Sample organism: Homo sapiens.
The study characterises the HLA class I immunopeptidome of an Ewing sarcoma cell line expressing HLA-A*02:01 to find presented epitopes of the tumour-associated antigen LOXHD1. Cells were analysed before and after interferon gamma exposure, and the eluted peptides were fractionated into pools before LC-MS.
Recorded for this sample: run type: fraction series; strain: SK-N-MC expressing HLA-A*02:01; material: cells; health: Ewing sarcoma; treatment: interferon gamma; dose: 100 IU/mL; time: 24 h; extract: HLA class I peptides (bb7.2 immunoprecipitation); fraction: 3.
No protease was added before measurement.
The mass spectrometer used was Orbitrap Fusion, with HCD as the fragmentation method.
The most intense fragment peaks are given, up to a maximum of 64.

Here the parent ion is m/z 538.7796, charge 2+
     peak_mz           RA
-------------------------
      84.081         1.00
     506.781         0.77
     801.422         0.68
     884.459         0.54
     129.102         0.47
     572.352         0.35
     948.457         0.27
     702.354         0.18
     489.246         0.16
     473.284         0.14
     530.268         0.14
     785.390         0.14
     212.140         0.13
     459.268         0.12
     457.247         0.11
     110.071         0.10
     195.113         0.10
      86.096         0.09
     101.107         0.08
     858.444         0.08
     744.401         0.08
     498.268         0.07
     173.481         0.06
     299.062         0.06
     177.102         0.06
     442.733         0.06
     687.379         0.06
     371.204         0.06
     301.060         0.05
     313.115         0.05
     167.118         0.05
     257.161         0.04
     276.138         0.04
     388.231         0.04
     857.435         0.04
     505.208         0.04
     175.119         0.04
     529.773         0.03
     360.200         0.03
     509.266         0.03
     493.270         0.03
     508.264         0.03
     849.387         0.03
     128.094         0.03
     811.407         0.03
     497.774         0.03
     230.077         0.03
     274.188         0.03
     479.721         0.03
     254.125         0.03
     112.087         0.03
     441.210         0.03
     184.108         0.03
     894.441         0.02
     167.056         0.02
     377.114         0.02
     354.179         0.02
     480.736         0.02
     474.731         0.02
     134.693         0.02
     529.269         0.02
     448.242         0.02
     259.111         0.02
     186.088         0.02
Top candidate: KM[+15.9949]GGDIANRV
Estimated confidence: firm
PTMs: oxidation on M2 | Formula: C43H77N15O15S | Monoisotopic mass: 1075.5444 Da | Error: +0.2 ppm | Observed mass: 1075.545 Da
Marked peaks: 84.08 -> immonium K-NH3, 86.10 -> immonium L/I, 101.11 -> a1, 112.09 -> immonium R-NH3, 212.14 -> b2-CH4SO, 230.08 -> internal GGD, 257.16 -> y2-NH3, 259.11 -> b2-NH3, 274.19 -> y2, 276.14 -> b2, 371.20 -> y3-NH3, 377.11 -> internal M[+15.9949]GGD, 388.23 -> y3, 441.21 -> b5-CH4SO, 442.73 -> y9-CH4SO²⁺, 459.27 -> y4, 474.73 -> y9²⁺, 505.21 -> b5, 506.78 -> p-CH4SO²⁺, 529.77 -> p-H2O²⁺, 530.27 -> p-NH3²⁺, 572.35 -> y5, 687.38 -> y6, 744.40 -> y7, 801.42 -> y8, 884.46 -> y9-CH4SO, 948.46 -> y9